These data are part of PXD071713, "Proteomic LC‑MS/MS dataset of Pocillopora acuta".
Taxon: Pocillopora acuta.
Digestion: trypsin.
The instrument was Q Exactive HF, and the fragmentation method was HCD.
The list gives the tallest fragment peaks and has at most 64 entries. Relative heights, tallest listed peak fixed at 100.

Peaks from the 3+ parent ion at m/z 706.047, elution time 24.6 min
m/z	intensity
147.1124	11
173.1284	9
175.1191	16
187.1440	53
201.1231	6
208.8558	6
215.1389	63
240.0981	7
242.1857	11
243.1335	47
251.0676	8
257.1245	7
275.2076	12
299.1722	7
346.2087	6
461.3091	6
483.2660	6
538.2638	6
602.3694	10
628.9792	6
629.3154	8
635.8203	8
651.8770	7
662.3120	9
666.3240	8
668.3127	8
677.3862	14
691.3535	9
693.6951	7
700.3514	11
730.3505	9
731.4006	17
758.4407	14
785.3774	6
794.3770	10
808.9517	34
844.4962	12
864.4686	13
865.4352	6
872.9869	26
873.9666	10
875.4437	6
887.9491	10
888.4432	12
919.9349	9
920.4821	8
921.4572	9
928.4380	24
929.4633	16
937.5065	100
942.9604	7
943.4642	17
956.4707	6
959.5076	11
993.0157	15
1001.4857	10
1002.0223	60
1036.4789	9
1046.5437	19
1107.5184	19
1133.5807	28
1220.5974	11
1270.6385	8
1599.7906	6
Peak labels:
y1 +K	147.1124
y2 +K	275.2076
y4 +SV	461.3091
y6 +SE	677.3862
y11^2+	651.8770
y13^2+ +NV	758.4407
y14^2+ +T	808.9517
y15^2+ +Q	872.9869
y16^2+ +E	937.5065
y17^2+ +E	1002.0223
b2 +IE	243.1335
b16^2+	921.4572
y15-17^2+	864.4686
y17-18^2+	993.0157
a2	215.1389
int IS-28	173.1284
int IS	201.1231
Plausible peptides: {"IEEQTNVRLDQISESVKK": "99%"}
Modifications: none | Share of listed intensity explained: 46% | Order not shown by the fragments: N6-V7, R8-I12, S13-E14, S15-V16
Probably co-isolated: LKETEDEHSSDLENSLIR/3 at m/z 705.68, with y1 175.1191, b2 242.1857, y6 731.4006, y9 1046.5437, y10 1133.5807, y11 1270.6385